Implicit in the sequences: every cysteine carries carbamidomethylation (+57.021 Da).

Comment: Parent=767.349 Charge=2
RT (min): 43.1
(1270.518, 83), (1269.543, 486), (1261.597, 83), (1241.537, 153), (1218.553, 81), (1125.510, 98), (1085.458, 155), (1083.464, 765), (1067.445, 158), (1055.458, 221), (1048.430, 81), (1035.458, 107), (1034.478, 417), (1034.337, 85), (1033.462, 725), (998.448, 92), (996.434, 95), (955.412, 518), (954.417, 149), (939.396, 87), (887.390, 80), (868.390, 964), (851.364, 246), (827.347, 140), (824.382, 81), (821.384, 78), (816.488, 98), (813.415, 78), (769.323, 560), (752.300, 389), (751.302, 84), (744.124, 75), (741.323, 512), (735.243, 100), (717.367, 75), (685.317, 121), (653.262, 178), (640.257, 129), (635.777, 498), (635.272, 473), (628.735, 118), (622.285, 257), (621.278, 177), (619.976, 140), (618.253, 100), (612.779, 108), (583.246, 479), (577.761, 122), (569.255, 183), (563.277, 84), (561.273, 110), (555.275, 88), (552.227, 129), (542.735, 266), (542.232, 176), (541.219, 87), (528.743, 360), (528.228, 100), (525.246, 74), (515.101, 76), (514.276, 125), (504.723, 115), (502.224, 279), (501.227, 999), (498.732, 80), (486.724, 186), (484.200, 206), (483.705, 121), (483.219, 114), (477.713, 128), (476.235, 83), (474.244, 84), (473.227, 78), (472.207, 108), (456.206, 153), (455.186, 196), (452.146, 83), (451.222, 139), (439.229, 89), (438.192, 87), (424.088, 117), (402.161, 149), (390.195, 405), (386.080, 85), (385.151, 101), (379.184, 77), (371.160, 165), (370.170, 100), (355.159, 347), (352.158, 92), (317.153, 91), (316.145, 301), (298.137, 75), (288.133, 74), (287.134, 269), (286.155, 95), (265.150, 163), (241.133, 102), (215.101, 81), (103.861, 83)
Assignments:
265.150 → y2
451.222 → y3
821.384 → y6
1033.462 → y8
1218.553 → y10
215.101 → b2
316.145 → b3
501.227 → b5
827.347 → b8
955.412 → b9
1083.464 → b10
1269.543 → b11
298.137 → b3-H2O
355.159 → b4-H2O
483.219 → b5-H2O
484.200 → b5-NH3
287.134 → int. TGQ
455.186 → int. QPDN
583.246 → int. PDNQQ
769.323 → int. PDNQQW
Best candidate: DVTGQPDNQQWVF
How sure: confident
Modified residues: none; Elemental formula: C68H96N18O23; Calculated monoisotopic mass: 1532.6896 Da; Backbone bonds with an ion: 8 of 12; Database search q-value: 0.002; Source protein: Minor tail protein gp31 C-terminal domain-containing protein (4, Q9B0B7); Protein positions: 11-23; Specificity: one end was not made by the enzyme; Residues whose order the peaks leave open: D1-V2, G4-Q5, P6-D7, V12-F13

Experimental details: Species of origin: Mycobacterium phage Bxb1. Highly purified mycobacteriophage Bxb1 particles were digested to identify the proteins associated with the phage particle. A single run of purified phage particles was analysed. The proteins underwent trypsin digestion. Data were collected on timsTOF Pro 2.